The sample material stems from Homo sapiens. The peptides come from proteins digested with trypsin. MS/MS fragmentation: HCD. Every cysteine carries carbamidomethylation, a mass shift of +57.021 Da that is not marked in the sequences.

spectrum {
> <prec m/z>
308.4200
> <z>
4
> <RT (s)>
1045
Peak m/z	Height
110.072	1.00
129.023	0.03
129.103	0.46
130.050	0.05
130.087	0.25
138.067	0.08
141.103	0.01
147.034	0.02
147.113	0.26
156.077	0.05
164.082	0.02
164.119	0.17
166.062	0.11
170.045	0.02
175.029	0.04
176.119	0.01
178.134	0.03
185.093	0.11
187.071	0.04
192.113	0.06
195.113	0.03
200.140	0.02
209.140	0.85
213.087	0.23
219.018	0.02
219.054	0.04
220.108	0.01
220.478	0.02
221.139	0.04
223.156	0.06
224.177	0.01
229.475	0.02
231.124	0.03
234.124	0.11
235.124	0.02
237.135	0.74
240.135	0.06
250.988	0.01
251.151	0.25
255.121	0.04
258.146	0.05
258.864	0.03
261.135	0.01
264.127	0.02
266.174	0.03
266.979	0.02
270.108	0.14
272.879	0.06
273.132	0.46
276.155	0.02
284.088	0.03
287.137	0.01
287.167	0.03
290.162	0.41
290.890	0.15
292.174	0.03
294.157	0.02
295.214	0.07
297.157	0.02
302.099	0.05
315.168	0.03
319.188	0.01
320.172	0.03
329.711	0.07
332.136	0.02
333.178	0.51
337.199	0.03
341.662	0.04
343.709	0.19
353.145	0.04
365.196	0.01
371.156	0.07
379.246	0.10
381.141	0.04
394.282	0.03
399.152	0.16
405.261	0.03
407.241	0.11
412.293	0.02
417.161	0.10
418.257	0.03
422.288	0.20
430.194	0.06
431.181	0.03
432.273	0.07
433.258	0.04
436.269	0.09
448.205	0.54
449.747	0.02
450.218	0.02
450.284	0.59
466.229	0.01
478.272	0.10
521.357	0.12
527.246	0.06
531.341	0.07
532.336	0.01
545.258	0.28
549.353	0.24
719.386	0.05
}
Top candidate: HVAKIHPDGEK (0.99)
Calculated monoisotopic mass: 1229.6517 Da
Precursor mass error: -0.6 ppm
Matched intensity: 76%
From protein: Tubulinyl-Tyr carboxypeptidase 1 (VASH1, Q7L8A9)
Location: 80-90
Observed mass: 1229.651 Da
Order taken from the database: H1-V2, A3-K4
Marked peaks:
110.07  imm H
129.10  y_1-H2O
130.09  y_1-NH3
147.11  y_1
185.09  internal PD-CO
187.07  internal GE
200.14  internal AK
209.14  a_2
213.09  internal PD
223.16  internal IH-CO
229.48  b_6+++
237.14  b_2
251.15  internal IH
258.15  y_2-H2O
264.13  y_5-H2O++
266.17  b_5-H2O++
270.11  internal PDG
273.13  y_5++
276.16  y_2
284.09  internal DGE-H2O
290.16  b_3-H2O
302.10  internal DGE
315.17  y_3-H2O
333.18  y_3
341.66  y_6++
343.71  b_6++
379.25  internal KIH
399.15  internal PDGE
412.29  internal VAKI
418.26  b_4-H2O
430.19  y_4-H2O
431.18  y_4-NH3
436.27  b_4
448.21  y_4
449.75  b_8++
450.28  internal AKIH
521.36  a_5
527.25  y_5-H2O
531.34  b_5-H2O
545.26  y_5
549.35  b_5